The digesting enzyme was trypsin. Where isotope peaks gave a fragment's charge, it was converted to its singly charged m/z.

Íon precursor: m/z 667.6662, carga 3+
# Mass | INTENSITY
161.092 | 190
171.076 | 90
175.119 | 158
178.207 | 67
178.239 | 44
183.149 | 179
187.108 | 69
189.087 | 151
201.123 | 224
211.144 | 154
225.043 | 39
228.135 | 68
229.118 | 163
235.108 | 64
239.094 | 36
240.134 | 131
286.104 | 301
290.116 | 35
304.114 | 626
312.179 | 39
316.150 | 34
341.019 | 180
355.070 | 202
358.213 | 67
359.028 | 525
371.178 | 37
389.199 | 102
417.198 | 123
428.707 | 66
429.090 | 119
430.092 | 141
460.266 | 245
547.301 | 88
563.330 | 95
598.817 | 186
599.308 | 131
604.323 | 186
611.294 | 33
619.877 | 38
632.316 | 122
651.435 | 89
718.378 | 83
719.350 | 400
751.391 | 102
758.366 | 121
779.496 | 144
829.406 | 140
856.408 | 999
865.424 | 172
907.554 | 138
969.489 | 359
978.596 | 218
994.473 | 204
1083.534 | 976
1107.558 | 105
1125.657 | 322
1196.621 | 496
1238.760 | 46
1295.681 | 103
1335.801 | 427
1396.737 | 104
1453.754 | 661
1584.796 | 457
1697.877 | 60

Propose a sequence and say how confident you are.
TSDLMGTVINIHSGDWVR
P(correct): 99%
Other candidates: none close

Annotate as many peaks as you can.
- 161.092: a2
- 171.076: b2-H2O
- 175.119: y1
- 189.087: b2
- 201.123: internal TV
- 228.135: internal IN
- 229.118: internal DL
- 286.104: b3-H2O
- 290.116: internal MGT
- 304.114: b3
- 316.150: internal SDL
- 417.198: b4
- 428.707: y7++
- 460.266: y3
- 598.817: y10++
- 632.316: y5
- 718.378: y13-H2O++
- 719.350: y6
- 856.408: y7
- 969.489: y8
- 1083.534: y9
- 1196.621: y10
- 1295.681: y11
- 1396.737: y12
- 1453.754: y13
- 1584.796: y14
- 1697.877: y15

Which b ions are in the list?
b2, b3 and b4.